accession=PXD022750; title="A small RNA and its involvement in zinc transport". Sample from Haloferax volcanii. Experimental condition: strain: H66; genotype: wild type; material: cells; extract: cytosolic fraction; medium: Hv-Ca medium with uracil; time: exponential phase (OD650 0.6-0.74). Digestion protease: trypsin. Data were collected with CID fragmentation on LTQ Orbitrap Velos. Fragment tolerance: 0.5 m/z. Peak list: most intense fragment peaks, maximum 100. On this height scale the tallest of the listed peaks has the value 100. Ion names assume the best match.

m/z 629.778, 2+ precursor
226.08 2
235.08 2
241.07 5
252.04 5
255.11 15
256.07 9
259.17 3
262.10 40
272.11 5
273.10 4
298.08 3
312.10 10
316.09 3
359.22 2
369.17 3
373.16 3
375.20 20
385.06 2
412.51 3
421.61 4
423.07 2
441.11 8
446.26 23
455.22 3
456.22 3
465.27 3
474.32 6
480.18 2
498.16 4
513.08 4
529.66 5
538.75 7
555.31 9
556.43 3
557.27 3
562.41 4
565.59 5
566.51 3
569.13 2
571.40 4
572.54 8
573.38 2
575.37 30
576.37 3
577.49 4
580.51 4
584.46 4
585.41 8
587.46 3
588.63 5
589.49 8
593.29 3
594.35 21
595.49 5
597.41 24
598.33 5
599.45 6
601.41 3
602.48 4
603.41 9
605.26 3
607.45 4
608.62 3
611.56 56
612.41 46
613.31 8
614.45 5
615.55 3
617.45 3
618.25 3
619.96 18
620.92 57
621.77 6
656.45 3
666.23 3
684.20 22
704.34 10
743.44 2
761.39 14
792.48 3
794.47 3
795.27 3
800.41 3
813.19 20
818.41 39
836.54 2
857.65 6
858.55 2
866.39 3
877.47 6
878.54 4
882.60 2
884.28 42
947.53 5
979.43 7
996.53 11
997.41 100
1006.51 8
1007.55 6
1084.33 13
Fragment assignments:
y2 +SR: 262.10
y3 +I: 375.20
y4 +A: 446.26
y5 +E: 575.37
y6 +E: 704.34
y7 +G: 761.39
y8 +G: 818.41
b3 +[-17.0265]-QAE: 312.10
b4 +E: 441.11
b5 +G: 498.16
b6 +G: 555.31
b7 +E: 684.20
b8 +E: 813.19
b9 +A: 884.28
b10 +I: 997.41
b11 +S: 1084.33
y7-H2O: 743.44
y8-H2O: 800.41
b4-H2O: 423.07
b5-H2O: 480.18
b7-H2O: 666.23
b8-H2O: 795.27
b9-H2O: 866.39
b10-H2O: 979.43
prec-H2O++: 620.92
b6 isotope: 556.43
y5 isotope: 576.37
Putative peptide: [-17.0265]-QAEEGGEEAISR (0.99)
Modified residues: cyclisation to pyroglutamate on the N-terminus; Theoretical neutral mass: 1257.5473 Da; Explained intensity: 51%; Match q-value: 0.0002; Protein match: DUF7313 domain-containing protein (FQA18_17575, A0A558G164); Organism: Haloferax volcanii; Order taken from the database: Q1-E3